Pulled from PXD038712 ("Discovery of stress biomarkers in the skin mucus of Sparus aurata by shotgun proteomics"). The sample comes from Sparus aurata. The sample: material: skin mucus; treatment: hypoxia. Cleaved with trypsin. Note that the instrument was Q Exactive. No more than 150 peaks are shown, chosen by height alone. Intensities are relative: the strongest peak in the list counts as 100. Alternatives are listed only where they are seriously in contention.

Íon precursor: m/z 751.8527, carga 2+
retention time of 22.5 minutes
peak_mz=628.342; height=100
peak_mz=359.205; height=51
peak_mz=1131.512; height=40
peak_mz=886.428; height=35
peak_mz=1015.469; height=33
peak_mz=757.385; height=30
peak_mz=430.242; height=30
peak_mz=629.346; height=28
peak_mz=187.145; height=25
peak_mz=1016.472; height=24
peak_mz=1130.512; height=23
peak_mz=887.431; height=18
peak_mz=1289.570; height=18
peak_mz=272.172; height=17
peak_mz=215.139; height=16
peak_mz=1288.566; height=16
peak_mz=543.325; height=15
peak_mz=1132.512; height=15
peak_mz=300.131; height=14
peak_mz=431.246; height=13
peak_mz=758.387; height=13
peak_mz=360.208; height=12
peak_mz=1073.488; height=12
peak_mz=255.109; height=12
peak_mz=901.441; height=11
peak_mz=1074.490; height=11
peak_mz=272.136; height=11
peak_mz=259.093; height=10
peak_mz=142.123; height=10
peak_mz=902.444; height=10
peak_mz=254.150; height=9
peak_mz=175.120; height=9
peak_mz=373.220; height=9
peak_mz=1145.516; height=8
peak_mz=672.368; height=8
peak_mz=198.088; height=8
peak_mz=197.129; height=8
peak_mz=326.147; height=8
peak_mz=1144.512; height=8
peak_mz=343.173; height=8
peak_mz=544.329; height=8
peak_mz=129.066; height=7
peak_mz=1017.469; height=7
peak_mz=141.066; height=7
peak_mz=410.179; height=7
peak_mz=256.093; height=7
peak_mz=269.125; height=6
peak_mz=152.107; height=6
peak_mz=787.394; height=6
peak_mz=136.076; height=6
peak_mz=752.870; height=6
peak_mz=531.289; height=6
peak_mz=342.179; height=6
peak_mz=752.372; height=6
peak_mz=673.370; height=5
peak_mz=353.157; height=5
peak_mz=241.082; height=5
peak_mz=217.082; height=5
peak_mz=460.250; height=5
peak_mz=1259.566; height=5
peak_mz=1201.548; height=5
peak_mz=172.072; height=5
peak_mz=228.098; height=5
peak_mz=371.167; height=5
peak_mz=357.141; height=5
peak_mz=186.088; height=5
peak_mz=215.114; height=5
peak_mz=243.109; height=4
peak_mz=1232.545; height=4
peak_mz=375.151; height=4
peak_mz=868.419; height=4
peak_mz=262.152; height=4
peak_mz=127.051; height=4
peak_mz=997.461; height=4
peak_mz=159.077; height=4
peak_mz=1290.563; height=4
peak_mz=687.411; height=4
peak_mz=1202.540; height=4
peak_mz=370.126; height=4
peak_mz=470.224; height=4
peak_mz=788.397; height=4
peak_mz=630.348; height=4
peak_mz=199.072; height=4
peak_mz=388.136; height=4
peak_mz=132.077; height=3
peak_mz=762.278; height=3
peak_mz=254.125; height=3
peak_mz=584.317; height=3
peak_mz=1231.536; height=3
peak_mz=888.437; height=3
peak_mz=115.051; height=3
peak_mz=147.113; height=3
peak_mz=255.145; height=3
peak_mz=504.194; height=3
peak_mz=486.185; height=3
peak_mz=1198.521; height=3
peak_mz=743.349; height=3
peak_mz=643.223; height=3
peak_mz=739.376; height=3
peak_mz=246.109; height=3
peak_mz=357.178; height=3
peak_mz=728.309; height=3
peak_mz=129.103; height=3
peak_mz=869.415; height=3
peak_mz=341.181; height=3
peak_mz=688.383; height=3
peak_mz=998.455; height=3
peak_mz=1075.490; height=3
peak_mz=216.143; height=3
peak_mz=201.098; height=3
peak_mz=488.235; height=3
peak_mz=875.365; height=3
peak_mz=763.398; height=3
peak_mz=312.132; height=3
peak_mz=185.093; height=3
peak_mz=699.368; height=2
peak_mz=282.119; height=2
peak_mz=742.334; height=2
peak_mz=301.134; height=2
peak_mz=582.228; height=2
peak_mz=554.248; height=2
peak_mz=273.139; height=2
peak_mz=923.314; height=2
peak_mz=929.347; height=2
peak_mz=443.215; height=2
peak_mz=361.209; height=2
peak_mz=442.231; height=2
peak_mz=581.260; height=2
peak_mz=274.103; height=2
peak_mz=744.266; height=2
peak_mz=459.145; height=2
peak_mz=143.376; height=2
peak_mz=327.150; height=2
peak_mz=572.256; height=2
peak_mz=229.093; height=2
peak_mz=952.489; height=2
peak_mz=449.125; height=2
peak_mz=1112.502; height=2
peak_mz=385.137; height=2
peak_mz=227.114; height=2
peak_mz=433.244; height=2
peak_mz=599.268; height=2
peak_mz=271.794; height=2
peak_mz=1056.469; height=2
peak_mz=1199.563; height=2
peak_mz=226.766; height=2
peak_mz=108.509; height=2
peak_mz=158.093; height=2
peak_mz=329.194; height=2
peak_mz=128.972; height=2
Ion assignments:
| m/z | ion |
|---|---|
| 175.120 | y1 +R |
| 272.172 | y2 +P |
| 373.220 | y3 +T |
| 460.250 | y4 +S |
| 531.289 | y5 +A |
| 628.342 | y6 +P |
| 757.385 | y7 +E |
| 886.428 | y8 +E |
| 1015.469 | y9 +E |
| 1144.512 | y10 +E |
| 1288.566 | y12 +GS |
| 215.139 | b2 +LT |
| 488.235 | b5 +GSE |
| 875.365 | b8 +EEE |
| 1231.536 | b12 |
| 158.093 | y1-NH3 |
| 255.145 | y2-NH3 |
| 739.376 | y7-H2O |
| 868.419 | y8-H2O |
| 997.461 | y9-H2O |
| 197.129 | b2-H2O |
| 254.150 | b3-H2O |
| 341.181 | b4-H2O |
| 470.224 | b5-H2O |
| 599.268 | b6-H2O |
| 728.309 | b7-H2O |
| 187.145 | a2 |
| 141.066 | TG-H2O internal |
| 159.077 | TG internal |
| 199.072 | SE-H2O internal |
| 217.082 | SE internal |
| 228.098 | TGS-H2O internal |
| 241.082 | EE-H2O internal |
| 246.109 | TGS internal |
| 256.093 | GSE-H2O internal |
| 259.093 | EE internal |
| 274.103 | GSE internal |
| 357.178 | PAST internal |
| 370.126 | EEE-H2O internal |
| 375.151 | TGSE internal |
| 388.136 | EEE internal |
| 216.143 | b2 M+1 |
| 629.346 | y6 M+1 |
| 630.348 | y6 M+2 |
| 758.387 | y7 M+1 |
| 869.415 | y8-H2O M+1 |
| 887.431 | y8 M+1 |
| 888.437 | y8 M+2 |
| 1145.516 | y10 M+1 |
| 1232.545 | b12 M+1 |
| 1289.570 | y12 M+1 |
| 1290.563 | y12 M+2 |
Match: LTGSEEEEPASTPR
Estimated probability: 99%
Mods: none | Formula: C61H99N17O27 | Calculated mass: 1501.6896 Da | Mass error: +0.8 ppm | Protein: Nucleoporin 160 (NUP160, A0A671XY80) | Residues: 936-949 | Order not fixed by the main ion series: L1-T2, G3-S4
Probable second peptide in the scan: AGGGGAGGDNDELAPSR/2 at m/z 750.84, with b2 129.066, b3 186.088, b4 243.109, y2 262.152, b5 300.131, y3 359.205, b6 371.167, y4 430.242, y5 543.325, y6 672.368, y7 787.394, y8 901.441, y9 1016.472, y10 1073.488, y11 1130.512, y12 1201.548